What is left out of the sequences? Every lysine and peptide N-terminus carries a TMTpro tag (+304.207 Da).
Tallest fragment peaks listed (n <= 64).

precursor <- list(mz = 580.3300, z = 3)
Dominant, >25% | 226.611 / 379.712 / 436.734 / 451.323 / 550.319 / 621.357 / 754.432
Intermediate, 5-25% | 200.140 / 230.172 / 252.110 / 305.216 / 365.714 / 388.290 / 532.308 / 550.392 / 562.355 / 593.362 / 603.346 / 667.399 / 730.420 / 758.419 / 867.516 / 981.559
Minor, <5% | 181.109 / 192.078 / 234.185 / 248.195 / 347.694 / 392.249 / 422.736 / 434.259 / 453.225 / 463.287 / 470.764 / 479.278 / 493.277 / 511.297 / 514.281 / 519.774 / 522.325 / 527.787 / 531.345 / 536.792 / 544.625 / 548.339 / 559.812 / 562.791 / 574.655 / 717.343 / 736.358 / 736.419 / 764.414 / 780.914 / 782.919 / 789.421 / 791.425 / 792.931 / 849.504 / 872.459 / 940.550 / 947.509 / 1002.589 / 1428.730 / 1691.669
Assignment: SASAHNLSSEK, 99%
Modified residues: only the fixed ones | Formula: C61[13C]14H125N17[15N]4O25 | Calculated monoisotopic mass: 1737.9507 Da | Precursor error: +10.1 ppm | Intensity explained: 73% | Bond coverage: 9 of 10 | From protein: Metabotropic glycine receptor (Gpr158, Q8C419) | Residues: 879-889 | Residues the ladder does not order: S9-E10
Peak labels: 252.110 [int(HN)], 305.216 [intact tag], 379.712 [b5++], 392.249 [b1], 434.259 [y5++], 436.734 [b6++], 451.323 [y1], 463.287 [b2], 493.277 [b7++], 522.325 [a3], 527.787 [b8-H2O++], 532.308 [b3-H2O], 536.792 [b8++], 550.319 [b3], 559.812 [y7++], 562.355 [y2-H2O], 574.655 [prec-NH3+++], 593.362 [a4], 603.346 [b4-H2O], 621.357 [b4], 667.399 [y3], 730.420 [a5], 736.419 [y4-H2O], 754.432 [y4], 758.419 [b5], 849.504 [y5-H2O], 867.516 [y5], 872.459 [b6], 981.559 [y6]

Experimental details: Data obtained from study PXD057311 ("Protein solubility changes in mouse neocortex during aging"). The sample under study is from Mus musculus. The study examines how protein solubility changes in mouse neocortex during aging, profiling the insoluble proteome (insolubilome) as a readout of proteostasis. Neocortex tissue fractions from mice of different ages were labelled with 18-plex TMT, pooled and fractionated, so every run contains all conditions. Sample conditions: run type: fraction series; material: neocortex; fraction: basic pH fraction 64. The peptides come from proteins digested with trypsin. Setup: Orbitrap Exploris 480, HCD.